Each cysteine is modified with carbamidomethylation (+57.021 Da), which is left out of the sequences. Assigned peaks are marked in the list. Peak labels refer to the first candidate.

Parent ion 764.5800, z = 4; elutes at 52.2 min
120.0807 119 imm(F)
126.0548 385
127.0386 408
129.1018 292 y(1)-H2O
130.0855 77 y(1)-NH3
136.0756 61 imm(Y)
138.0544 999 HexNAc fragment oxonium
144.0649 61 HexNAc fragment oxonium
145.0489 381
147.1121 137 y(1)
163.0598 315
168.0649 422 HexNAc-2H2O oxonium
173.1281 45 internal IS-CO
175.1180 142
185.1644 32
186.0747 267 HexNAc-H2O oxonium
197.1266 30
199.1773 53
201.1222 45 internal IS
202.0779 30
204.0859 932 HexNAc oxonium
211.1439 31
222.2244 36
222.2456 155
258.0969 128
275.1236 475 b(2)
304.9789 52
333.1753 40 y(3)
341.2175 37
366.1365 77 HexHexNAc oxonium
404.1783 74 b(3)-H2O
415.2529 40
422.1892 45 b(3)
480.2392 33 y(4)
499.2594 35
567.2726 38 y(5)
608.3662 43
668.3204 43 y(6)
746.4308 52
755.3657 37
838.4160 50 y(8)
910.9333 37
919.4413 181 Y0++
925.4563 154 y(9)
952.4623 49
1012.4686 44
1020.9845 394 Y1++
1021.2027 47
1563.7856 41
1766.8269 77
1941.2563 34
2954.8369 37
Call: HHFYTN[Glycan:HexNAc2Hex5]ISGLTSFGEK picked at isotope +1 [90%]
Elemental formula: C130H196N24O60
Matched intensity: 64%
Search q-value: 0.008
Source protein: Dipeptidase 3 (Dpep3, Q9DA79)
Protein positions: 235-250
Order not fixed by the main ion series: Y4-I7, G9-L10, G14-E15

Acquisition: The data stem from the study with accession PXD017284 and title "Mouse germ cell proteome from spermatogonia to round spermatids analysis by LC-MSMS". The origin of the sample is Mus musculus. Conditions of this sample: material: male germ cells; fraction: fraction 4. Digestion: trypsin. Fragment spectra were generated by HCD and measured on Q Exactive HF.